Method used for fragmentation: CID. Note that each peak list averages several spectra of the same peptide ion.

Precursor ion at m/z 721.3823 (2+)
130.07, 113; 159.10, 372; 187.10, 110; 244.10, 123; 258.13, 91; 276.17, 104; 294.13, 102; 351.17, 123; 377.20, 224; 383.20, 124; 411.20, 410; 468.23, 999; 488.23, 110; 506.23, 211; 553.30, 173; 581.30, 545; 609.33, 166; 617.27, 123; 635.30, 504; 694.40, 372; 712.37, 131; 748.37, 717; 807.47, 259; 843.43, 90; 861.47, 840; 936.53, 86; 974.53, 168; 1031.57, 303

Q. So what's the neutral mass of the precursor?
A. 1440.750 Da; that is (m/z − 1.00728) times 2.

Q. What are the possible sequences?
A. Q(pyro)LWGLLIEETEK (99%)

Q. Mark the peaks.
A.
377.20  y3
383.20  a3
411.20  b3
468.23  b4
488.23  y4-H2O
506.23  y4
581.30  b5
609.33  y10^2
617.27  y5-H2O
635.30  y5
694.40  b6
712.37  prec-H2O^2
748.37  y6
807.47  b7
843.43  y7-H2O
861.47  y7
936.53  b8
974.53  y8
1031.57  y9

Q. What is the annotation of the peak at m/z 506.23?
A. The peak at m/z 506.23 comes from y4, that is, the last 4 residues (ETEK), charge 1+.

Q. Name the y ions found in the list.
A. y3, y4, y5, y6, y7, y8, y9 and y10.

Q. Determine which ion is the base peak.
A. The peak at m/z 468.23 is the ion b4, which here means the first 4 residues (QLWG), charge 1+.

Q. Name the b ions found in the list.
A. b3, b4, b5, b6, b7 and b8.